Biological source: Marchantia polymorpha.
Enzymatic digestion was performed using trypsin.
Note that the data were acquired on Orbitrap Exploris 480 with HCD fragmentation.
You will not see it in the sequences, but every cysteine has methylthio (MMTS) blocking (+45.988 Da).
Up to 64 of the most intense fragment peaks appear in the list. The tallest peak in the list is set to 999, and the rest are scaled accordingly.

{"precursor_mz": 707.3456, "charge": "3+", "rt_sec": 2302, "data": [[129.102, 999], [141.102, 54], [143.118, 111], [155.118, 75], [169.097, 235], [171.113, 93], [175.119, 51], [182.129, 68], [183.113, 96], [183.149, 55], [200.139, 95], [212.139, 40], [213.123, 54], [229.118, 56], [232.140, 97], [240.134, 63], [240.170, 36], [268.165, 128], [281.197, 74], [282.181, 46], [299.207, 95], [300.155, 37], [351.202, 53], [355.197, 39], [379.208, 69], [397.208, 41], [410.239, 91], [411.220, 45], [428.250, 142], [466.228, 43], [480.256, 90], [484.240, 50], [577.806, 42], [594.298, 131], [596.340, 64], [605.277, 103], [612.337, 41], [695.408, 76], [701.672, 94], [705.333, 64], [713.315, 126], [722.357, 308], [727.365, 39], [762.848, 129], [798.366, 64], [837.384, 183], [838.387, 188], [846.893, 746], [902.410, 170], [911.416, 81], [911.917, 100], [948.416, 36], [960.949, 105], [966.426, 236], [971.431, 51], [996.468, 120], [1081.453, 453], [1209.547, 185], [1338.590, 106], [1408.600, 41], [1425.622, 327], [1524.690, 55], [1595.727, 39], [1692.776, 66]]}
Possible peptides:
#1 KAVEPAVSEKDEDQNTFGR (prob. 99%)
Molecular formula: C89H142N26O34
Monoisotopic mass: 2119.0182 Da
Mass error: -1.5 ppm
Share of listed intensity explained: 81%
Peaks accounted for:
mz,ion
846.89,y(15)^2+
1081.45,y(9)
1425.62,y(12)
722.36,y(6)
966.43,y(8)
169.10,PA internal
838.39,y(15)-NH3^2+
1209.55,y(10)
837.38,y(7)
902.41,y(16)-H2O^2+
428.25,b(4)
594.30,y(5)
762.85,y(13)^2+
268.17,PAV internal
713.32,y(12)^2+
996.47,y(18)^2+
143.12,AV-CO internal
1338.59,y(11)
960.95,y(17)^2+
605.28,y(10)^2+
911.92,y(16)^2+ isotope
232.14,y(2)
183.11,b(2)-NH3
299.21,b(3)
200.14,b(2)
701.67,precursor-NH3^3+
171.11,AV internal
410.24,b(4)-H2O
480.26,y(4)
911.42,y(16)^2+
695.41,b(7)
281.20,b(3)-H2O
379.21,y(3)
182.13,b(2)-H2O
1692.78,y(15)
596.34,b(6)
798.37,y(14)^2+
705.33,y(6)-NH3
229.12,VE internal
1524.69,y(13)
141.10,b(3)-H2O^2+
175.12,y(1)
484.24,PAVSE internal
282.18,b(3)-NH3
411.22,b(4)-NH3
577.81,b(11)^2+
612.34,PAVSEK internal
1408.60,y(12)-NH3
397.21,AVEP internal
355.20,PAVS internal
1595.73,y(14)
300.16,AVE internal
948.42,y(8)-H2O